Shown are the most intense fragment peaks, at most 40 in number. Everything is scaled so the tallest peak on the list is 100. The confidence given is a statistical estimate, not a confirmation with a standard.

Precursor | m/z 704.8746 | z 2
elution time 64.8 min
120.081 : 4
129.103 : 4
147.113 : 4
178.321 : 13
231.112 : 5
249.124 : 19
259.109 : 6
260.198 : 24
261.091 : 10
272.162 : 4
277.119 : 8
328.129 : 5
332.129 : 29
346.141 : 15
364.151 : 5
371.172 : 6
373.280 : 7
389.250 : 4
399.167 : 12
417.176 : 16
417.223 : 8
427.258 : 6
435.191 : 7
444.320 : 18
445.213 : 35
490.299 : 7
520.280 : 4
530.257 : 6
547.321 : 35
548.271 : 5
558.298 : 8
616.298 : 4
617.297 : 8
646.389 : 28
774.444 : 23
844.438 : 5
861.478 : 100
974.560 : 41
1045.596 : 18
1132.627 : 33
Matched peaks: 389.250: y3 +LTR, 490.299: y4 +T, 547.321: y5 +G, 646.389: y6 +V, 774.444: y7 +Q, 861.478: y8 +S, 974.560: y9 +L, 1045.596: y10 +A, 1132.627: y11 +S, 277.119: b2 +EF, 364.151: b3 +S, 435.191: b4 +A, 548.271: b5 +L, 844.438: y8-NH3, 558.298: y11-NH3++, 259.109: b2-H2O, 346.141: b3-H2O, 417.176: b4-H2O, 530.257: b5-H2O, 617.297: b6-H2O, 249.124: a2, 520.280: a5, 272.162: internal SAL, 120.081: immonium F
Proposed sequence: EFSALSQVGTLTR
Reliability: near certain, 99%
Explained intensity: 68% | Bonds covered: 9 of 12 | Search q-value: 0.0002 | Neutral mass: 1407.735 Da | Order not shown by the fragments: E1-F2, L11-R13

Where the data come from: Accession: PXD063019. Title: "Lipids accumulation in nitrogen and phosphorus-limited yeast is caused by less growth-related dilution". Species in the dataset: Yarrowia lipolytica and Rhodotorula toruloides. Sample conditions: strain: IFO0880; material: cells; method: label-free data-dependent acquisition, Orbitrap Fusion Lumos. Enzymatic digestion was performed using trypsin. Fragmentation was carried out by HCD.